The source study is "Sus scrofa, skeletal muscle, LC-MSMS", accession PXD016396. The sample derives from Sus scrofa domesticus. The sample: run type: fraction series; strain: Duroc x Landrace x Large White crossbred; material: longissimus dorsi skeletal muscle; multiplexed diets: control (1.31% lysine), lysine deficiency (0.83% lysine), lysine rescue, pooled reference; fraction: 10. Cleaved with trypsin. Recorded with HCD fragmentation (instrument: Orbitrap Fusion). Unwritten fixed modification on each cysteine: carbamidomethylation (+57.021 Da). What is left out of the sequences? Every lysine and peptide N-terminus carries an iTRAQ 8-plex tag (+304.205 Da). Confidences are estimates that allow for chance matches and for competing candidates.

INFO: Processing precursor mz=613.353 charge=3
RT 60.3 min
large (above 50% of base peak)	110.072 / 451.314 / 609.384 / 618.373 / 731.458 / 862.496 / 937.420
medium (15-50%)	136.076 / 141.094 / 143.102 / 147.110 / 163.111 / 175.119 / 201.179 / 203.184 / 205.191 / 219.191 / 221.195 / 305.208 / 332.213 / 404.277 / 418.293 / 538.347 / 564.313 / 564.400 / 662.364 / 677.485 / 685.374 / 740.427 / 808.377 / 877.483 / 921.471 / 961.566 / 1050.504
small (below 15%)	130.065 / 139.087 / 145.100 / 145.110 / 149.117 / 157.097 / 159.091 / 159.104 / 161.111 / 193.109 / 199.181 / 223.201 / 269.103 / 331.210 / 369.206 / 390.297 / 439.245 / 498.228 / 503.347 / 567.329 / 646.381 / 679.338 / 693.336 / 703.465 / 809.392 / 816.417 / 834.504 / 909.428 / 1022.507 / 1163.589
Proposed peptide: VVDLMVHMASK
Certainty: 0.99
Calculated mass: 1837.0415 Da
Explained intensity: 41%
Bond coverage: 10 of 10
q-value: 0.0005
Explained peaks: 451.314 [y1], 618.373 [b3], 110.072 [Imm-H], 731.458 [b4], 862.496 [b5], 609.384 [y3], 404.277 [b1], 740.427 [y4], 961.566 [b6], 538.347 [y2], 877.483 [y5], 503.347 [b2], 439.245 [y5²⁺], 269.103 [internal HM], 834.504 [a5], 703.465 [a4]
Another precursor seems to contribute: ICDDELILIK (3+, m/z 614.02): 564.400 [y2], 677.485 [y3], 808.377 [b4], 937.420 [b5], 1050.504 [b6], 1163.589 [b7]